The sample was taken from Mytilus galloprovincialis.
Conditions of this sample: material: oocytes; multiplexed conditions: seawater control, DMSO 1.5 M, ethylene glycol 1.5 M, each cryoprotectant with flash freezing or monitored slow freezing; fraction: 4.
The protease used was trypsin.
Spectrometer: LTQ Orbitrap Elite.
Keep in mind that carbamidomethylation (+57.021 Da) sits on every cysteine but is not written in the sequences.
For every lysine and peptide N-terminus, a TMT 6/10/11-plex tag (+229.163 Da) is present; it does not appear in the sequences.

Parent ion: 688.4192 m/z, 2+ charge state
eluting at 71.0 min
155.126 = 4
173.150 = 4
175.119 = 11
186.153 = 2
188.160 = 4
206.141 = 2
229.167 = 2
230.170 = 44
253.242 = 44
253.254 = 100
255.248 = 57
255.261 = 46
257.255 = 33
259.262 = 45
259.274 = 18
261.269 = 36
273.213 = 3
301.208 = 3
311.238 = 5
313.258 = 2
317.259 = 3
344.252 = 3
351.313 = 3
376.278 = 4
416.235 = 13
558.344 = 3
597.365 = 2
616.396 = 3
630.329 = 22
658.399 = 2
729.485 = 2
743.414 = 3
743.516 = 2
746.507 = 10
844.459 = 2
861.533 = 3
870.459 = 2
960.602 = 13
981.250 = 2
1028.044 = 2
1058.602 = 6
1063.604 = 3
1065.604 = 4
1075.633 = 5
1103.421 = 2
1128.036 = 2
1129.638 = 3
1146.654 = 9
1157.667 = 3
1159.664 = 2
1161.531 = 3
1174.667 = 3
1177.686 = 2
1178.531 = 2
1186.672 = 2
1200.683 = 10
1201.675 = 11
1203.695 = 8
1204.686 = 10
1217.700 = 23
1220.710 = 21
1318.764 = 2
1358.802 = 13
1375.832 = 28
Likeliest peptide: ADVDITKR
Chance of being right: 0.90
Mods: only the fixed ones | Chemical formula: C54[13C]8H108N14[15N]2O18 | Precursor error: +0.1 ppm | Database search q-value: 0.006 | Protein match: Small ribosomal subunit protein uS13 (MGAL_10B015393, A0A8B6G0N3) | Location: 48-55 | Measured neutral mass: 1374.824 Da | Order not shown by the fragments: none
Identified fragments:
155.126 = 4 unknown
173.150 = 4 unknown
175.119 = 11 y1
186.153 = 2 unknown
188.160 = 4 unknown
206.141 = 2 unknown
229.167 = 2 unknown
230.170 = 44 tag ion
253.242 = 44 unknown
253.254 = 100 unknown
255.248 = 57 unknown
255.261 = 46 unknown
257.255 = 33 unknown
259.262 = 45 unknown
259.274 = 18 unknown
261.269 = 36 unknown
273.213 = 3 a1
301.208 = 3 b1
311.238 = 5 unknown
313.258 = 2 unknown
317.259 = 3 unknown
344.252 = 3 unknown
351.313 = 3 unknown
376.278 = 4 unknown
416.235 = 13 b2
558.344 = 3 unknown
597.365 = 2 unknown
616.396 = 3 y3-NH3
630.329 = 22 b4
658.399 = 2 unknown
729.485 = 2 y4-NH3
743.414 = 3 b5
743.516 = 2 unknown
746.507 = 10 y4
844.459 = 2 b6
861.533 = 3 y5
870.459 = 2 unknown
960.602 = 13 y6
981.250 = 2 unknown
1028.044 = 2 unknown
1058.602 = 6 y7-NH3
1063.604 = 3 unknown
1065.604 = 4 unknown
1075.633 = 5 y7
1103.421 = 2 unknown
1128.036 = 2 unknown
1129.638 = 3 unknown
1146.654 = 9 unknown
1157.667 = 3 unknown
1159.664 = 2 unknown
1161.531 = 3 unknown
1174.667 = 3 unknown
1177.686 = 2 unknown
1178.531 = 2 unknown
1186.672 = 2 unknown
1200.683 = 10 unknown
1201.675 = 11 unknown
1203.695 = 8 unknown
1204.686 = 10 unknown
1217.700 = 23 unknown
1220.710 = 21 unknown
1318.764 = 2 unknown
1358.802 = 13 unknown
1375.832 = 28 parent